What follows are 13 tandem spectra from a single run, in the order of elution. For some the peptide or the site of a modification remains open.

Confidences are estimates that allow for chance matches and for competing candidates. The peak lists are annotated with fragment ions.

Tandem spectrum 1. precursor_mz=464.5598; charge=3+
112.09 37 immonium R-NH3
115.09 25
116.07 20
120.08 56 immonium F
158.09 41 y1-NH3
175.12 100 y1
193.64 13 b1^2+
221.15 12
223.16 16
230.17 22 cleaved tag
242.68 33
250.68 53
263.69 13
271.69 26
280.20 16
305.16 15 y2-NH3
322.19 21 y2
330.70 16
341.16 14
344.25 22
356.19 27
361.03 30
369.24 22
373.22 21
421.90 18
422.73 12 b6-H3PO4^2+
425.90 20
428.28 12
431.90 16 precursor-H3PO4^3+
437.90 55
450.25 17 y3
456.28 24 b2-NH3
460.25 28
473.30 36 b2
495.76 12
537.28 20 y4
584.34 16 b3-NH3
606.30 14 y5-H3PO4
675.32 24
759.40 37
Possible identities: {"[TMT6plex]-RSQSS[Phospho]SQFR": 0.85, "[TMT6plex]-RSQSSS[Phospho]QFR": 0.05, "[TMT6plex]-RSQS[Phospho]SSQFR": 0.05}
These differ only in where the modification sits.
Calculated monoisotopic mass: 1390.6557 Da
Taxon: Homo sapiens

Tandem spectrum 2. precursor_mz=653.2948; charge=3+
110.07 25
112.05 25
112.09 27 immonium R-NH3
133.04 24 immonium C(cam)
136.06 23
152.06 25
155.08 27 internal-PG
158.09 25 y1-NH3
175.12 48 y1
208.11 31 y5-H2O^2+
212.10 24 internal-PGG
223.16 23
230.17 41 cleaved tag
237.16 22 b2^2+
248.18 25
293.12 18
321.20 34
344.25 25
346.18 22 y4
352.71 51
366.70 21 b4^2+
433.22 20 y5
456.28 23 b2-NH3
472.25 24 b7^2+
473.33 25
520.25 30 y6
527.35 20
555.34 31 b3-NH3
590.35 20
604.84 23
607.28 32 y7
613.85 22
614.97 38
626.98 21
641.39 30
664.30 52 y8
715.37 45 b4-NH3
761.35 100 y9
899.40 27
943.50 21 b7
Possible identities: {"[TMT6plex]-RSVC[Carbamidomethyl]PGGSS[Phospho]PGSSSGGGR": 0.80, "[TMT6plex]-RSVC[Carbamidomethyl]PGGS[Phospho]SPGSSSGGGR": 0.15}
These differ only in where the modification sits.
Taxon: Homo sapiens

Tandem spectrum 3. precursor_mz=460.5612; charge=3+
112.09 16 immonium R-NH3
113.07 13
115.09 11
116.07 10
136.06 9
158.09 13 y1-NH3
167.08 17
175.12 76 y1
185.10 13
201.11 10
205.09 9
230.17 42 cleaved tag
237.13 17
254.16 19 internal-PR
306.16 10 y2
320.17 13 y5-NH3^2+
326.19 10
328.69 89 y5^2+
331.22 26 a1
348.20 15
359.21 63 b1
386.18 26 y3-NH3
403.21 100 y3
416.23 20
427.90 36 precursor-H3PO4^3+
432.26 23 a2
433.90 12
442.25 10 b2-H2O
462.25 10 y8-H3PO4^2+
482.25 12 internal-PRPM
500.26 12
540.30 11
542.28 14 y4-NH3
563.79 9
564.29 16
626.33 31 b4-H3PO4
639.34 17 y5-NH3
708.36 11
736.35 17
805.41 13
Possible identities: {"[TMT6plex]-ETPS[Phospho]PRPMR": 0.80, "[TMT6plex]-ET[Phospho]PSPRPMR": 0.15}
These differ only in where the modification sits.
Taxon: Homo sapiens

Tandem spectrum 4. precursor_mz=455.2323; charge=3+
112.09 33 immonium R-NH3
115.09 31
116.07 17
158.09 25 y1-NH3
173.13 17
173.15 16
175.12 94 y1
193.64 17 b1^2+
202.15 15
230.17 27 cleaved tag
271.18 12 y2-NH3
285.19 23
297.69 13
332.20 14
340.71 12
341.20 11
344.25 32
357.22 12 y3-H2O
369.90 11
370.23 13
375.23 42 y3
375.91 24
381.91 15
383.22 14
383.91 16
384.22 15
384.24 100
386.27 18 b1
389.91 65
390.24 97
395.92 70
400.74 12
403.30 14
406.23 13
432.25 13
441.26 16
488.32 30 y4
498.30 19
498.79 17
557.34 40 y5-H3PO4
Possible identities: {"[TMT6plex]-RS[Phospho]RS[Phospho]ISLR": 0.85, "[TMT6plex]-RS[Phospho]RSIS[Phospho]LR": 0.10}
These differ only in where the modification sits.
Calculated monoisotopic mass: 1362.6737 Da
Taxon: Homo sapiens

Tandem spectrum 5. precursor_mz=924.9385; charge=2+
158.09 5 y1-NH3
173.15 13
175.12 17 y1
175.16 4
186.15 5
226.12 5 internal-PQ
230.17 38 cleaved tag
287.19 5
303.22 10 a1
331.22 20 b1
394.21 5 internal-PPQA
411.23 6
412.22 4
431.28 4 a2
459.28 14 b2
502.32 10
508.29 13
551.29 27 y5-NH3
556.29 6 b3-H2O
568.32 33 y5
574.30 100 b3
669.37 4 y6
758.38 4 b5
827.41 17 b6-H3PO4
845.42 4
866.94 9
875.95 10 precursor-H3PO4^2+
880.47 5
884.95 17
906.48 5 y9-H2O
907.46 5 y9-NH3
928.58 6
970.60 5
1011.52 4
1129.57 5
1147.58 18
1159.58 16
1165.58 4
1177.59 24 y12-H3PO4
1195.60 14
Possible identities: {"[TMT6plex]-TQDPSS[Phospho]PGTTPPQAR": 0.45, "[TMT6plex]-TQDPSSPGT[Phospho]TPPQAR": 0.25, "[TMT6plex]-TQDPS[Phospho]SPGTTPPQAR": 0.20, "[TMT6plex]-TQDPSSPGTT[Phospho]PPQAR": 0.05}
These differ only in where the modification sits.
Taxon: Homo sapiens

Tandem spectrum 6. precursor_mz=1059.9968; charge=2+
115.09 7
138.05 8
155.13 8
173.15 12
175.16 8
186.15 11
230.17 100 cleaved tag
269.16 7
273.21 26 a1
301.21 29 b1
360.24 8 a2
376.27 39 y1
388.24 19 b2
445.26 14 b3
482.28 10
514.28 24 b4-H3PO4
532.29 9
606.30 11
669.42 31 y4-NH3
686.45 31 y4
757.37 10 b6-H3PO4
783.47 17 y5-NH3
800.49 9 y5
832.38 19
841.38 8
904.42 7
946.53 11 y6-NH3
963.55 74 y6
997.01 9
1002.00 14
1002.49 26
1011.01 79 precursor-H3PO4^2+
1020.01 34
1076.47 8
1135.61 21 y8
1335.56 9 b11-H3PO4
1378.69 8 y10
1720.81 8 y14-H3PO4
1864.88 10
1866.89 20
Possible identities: {"[TMT6plex]-ASGS[Phospho]ENEGDYNPGRK[TMT6plex]": 0.99}
Calculated monoisotopic mass: 2117.9785 Da
Taxon: Homo sapiens

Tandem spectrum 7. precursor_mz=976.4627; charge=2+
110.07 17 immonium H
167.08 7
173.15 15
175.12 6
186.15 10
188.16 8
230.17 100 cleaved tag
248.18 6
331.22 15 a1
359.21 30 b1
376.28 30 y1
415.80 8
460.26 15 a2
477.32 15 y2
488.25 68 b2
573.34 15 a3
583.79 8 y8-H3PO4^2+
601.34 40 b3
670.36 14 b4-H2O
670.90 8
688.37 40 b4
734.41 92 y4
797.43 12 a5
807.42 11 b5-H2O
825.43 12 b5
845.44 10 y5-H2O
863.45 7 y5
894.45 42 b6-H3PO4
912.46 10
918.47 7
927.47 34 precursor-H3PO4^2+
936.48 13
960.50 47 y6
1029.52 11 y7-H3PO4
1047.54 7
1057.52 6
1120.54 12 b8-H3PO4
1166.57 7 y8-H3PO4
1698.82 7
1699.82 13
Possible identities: {"[TMT6plex]-EELSHS[Phospho]PEPC[Carbamidomethyl]TK[TMT6plex]": 0.99}
Calculated monoisotopic mass: 1950.9164 Da
Taxon: Homo sapiens

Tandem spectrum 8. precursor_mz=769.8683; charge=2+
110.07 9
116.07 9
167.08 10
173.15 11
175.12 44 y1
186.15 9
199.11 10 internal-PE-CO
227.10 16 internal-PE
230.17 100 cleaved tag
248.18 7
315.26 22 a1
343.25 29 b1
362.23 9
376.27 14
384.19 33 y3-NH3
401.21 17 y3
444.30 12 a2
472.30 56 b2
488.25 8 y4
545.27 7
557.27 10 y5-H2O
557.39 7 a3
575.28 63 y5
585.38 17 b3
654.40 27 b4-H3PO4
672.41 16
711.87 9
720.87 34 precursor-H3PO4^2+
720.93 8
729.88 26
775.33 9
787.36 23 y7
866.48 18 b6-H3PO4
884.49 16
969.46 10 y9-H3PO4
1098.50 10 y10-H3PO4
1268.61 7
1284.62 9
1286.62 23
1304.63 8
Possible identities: {"[TMT6plex]-LEIS[Phospho]PDSSPER": 0.98}
Calculated monoisotopic mass: 1537.7228 Da
Taxon: Homo sapiens

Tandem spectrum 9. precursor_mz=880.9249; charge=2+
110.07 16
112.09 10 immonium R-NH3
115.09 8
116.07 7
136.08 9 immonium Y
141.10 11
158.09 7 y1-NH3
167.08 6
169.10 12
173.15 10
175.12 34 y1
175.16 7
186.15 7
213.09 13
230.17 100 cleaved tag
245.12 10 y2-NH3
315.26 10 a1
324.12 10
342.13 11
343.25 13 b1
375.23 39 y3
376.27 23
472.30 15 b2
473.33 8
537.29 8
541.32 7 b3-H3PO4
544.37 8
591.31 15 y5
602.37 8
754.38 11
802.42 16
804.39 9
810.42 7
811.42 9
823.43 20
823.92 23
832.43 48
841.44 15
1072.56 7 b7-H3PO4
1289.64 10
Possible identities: {"[TMT6plex]-LES[Phospho]YRPDTDLSR": 0.98}
Calculated monoisotopic mass: 1759.8345 Da
Taxon: Homo sapiens

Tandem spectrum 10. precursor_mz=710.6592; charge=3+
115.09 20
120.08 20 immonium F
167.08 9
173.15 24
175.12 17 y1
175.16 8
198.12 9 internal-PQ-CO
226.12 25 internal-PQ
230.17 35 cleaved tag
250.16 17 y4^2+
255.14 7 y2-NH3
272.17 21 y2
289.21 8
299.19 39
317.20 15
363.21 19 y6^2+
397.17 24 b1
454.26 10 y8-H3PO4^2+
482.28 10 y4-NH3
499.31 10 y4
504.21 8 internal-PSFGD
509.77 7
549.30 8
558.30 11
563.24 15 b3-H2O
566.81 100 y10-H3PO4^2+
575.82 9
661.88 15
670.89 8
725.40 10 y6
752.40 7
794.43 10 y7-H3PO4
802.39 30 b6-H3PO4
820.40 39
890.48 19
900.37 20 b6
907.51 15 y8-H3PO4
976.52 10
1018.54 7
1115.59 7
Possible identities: {"[TMT6plex]-S[Phospho]PSFGDPQLS[Phospho]PEARPR": 0.90, "[TMT6plex]-SPS[Phospho]FGDPQLS[Phospho]PEARPR": 0.10}
These differ only in where the modification sits.
Calculated monoisotopic mass: 2128.9547 Da
Taxon: Homo sapiens

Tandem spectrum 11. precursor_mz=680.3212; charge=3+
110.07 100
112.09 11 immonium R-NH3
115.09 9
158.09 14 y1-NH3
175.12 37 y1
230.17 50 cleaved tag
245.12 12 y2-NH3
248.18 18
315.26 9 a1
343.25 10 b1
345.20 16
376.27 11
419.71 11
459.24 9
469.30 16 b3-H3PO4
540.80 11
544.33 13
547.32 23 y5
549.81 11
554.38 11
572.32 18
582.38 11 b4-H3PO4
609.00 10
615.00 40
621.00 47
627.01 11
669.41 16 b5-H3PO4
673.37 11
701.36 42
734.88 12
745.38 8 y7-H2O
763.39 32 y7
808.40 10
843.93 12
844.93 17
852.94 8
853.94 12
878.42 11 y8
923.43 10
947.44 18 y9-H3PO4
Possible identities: {"[TMT6plex]-LGS[Phospho]LSARS[Phospho]DSEATISR": 0.75, "[TMT6plex]-LGSLS[Phospho]ARS[Phospho]DSEATISR": 0.15}
These differ only in where the modification sits.
Taxon: Homo sapiens

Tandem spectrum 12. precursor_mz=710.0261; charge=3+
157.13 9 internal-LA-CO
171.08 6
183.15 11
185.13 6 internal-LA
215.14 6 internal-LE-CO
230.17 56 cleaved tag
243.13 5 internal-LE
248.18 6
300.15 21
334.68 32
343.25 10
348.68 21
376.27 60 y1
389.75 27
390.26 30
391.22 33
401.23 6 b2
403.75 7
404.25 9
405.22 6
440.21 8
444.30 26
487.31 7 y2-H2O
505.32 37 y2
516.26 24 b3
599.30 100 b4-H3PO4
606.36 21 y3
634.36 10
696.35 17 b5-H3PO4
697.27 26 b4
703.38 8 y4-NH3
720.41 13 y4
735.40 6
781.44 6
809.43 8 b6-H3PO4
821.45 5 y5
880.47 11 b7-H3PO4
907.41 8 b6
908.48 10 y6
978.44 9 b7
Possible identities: {"[TMT6plex]-GNDT[Phospho]PLALESTNTEK[TMT6plex]": 0.99}
Calculated monoisotopic mass: 2127.0502 Da
Taxon: Homo sapiens

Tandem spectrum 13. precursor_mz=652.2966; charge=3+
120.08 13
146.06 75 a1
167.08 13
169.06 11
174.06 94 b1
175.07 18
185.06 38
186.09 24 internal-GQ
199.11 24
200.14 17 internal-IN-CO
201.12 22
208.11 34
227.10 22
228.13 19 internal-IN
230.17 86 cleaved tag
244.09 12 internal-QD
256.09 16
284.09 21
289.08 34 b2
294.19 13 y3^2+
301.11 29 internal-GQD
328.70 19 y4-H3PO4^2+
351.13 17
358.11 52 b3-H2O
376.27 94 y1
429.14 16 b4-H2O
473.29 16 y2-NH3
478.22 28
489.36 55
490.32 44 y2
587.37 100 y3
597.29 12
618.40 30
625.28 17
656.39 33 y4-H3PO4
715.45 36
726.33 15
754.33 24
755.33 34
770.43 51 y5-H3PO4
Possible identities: {"[Acetyl]-MDSAGQDINLNS[Phospho]PNK[TMT6plex]": 0.99}
Calculated monoisotopic mass: 1953.8706 Da
Taxon: Homo sapiens

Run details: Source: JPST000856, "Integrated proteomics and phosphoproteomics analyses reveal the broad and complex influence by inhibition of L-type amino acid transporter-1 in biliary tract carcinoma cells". The sample was sourced from Homo sapiens. Sample details: strain: HuCCT1; material: biliary tract cancer cells; extract: IMAC phosphopeptide enrichment. The protein sample was treated with trypsin for digestion. Measurements were performed with Q Exactive as the instrument.